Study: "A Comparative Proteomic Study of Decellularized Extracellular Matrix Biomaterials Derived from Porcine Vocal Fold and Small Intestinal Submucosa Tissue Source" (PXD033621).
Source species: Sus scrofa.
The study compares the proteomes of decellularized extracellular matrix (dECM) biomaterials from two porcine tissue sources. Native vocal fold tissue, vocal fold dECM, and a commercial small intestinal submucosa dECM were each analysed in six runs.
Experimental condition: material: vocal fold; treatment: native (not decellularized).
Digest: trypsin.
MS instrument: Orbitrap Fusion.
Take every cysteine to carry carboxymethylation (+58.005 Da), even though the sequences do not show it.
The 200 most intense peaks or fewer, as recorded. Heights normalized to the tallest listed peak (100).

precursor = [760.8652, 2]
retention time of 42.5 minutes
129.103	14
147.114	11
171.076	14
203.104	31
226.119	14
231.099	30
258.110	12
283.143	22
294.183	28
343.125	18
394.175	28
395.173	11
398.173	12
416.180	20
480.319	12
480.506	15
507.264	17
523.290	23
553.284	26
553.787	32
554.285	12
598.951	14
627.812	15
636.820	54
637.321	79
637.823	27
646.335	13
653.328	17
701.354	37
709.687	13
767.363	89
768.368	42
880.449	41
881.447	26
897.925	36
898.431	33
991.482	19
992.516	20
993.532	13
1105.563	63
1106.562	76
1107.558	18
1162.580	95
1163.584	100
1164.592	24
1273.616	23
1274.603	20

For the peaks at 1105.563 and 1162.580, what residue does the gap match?
They sit 57.017 apart, and that matches glycine (G) (residue mass 57.021).

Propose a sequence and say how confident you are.
TEQGPQIDETQFK
Posterior probability: 99%
Alternatives: none found

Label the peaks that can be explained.
- y1, 147.11
- y2, 294.18
- y4, 523.29
- y6, 767.36
- y7, 880.45
- y9, 1105.56
- y9^2, 553.28
- y10, 1162.58
- b2, 231.10
- b4, 416.18
- y1-H2O, 129.10
- y8-NH3, 991.48
- y11-NH3, 1273.62
- y11-H2O^2, 636.82
- b4-H2O, 398.17
- a2, 203.10
- internal PQ, 226.12
- internal EQ, 258.11
- internal QGP, 283.14
- y9^2 13C, 553.79
- y9^2 13C2, 554.29
- y11-H2O^2 13C, 637.32
- y11-H2O^2 13C2, 637.82
- y6 13C, 768.37
- y7 13C, 881.45
- y9 13C, 1106.56
- y9 13C2, 1107.56
- y10 13C, 1163.58
- y10 13C2, 1164.59

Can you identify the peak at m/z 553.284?
m/z 553.284 represents y9^2, namely the last 9 residues (PQIDETQFK), charge 2+.

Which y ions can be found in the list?
y1, y2, y4, y6, y7, y9 and y10.

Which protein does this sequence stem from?
Aldehyde dehydrogenase, mitochondrial (ALDH2, Q2XQV4), residues 360 to 372; it is shared, with other genes numbering 5.